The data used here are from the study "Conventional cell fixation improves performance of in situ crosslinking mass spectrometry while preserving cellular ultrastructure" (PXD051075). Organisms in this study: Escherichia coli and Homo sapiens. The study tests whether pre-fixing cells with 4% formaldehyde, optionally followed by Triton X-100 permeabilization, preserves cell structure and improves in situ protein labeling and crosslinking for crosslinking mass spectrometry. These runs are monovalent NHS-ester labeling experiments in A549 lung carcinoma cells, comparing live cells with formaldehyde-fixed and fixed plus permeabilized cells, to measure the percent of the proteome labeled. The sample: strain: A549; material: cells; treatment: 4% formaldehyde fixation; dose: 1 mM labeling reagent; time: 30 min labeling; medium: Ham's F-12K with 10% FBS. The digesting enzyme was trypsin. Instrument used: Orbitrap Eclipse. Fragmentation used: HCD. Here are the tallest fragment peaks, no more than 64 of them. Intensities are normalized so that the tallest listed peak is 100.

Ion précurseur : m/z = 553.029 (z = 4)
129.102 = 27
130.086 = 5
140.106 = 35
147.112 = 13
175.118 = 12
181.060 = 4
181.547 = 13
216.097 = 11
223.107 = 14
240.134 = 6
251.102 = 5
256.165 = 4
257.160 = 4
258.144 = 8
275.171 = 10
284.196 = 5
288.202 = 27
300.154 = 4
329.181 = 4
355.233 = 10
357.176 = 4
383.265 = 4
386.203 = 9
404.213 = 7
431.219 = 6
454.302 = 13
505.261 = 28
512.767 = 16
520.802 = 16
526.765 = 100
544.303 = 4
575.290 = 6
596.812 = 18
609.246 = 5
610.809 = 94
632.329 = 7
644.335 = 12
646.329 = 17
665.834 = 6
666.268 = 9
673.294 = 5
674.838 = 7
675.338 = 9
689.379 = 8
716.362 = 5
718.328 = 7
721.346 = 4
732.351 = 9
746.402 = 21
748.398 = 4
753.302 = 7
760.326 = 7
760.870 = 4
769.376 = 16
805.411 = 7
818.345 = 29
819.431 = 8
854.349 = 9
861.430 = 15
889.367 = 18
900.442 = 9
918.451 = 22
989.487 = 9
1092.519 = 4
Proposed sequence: KAEGGGGGGRPGAPAAGDGK[+56.0262]TEQK (confidence 90%)
Molecular formula: C90H149N31O34
Calculated monoisotopic mass: 2208.0883 Da
Backbone bonds with an ion: 13 of 23
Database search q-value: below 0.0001
Taxon: Homo sapiens
Observed mass: 2208.087 Da
Fragment ions: 526.765 [b13++], 610.809 [b15++], 505.261 [y4], 129.102 [y1-H2O], 918.451 [y8], 746.402 [y6], 646.329 [b16++], 861.430 [y7], 147.112 [y1], 275.171 [y2], 989.487 [y9], 900.442 [y8-H2O], 732.351 [b18++], 675.338 [b17++ M+1], 386.203 [b4], 258.144 [y2-NH3], 689.379 [y5], 674.838 [b17++], 404.213 [y3], 431.219 [y7++], 240.134 [internal APA], 665.834 [b17-H2O++], 575.290 [b14++], 130.086 [y1-NH3], 329.181 [b3], 357.176 [internal DGK[+56.0262]], 760.870 [b19++], 257.160 [y2-H2O]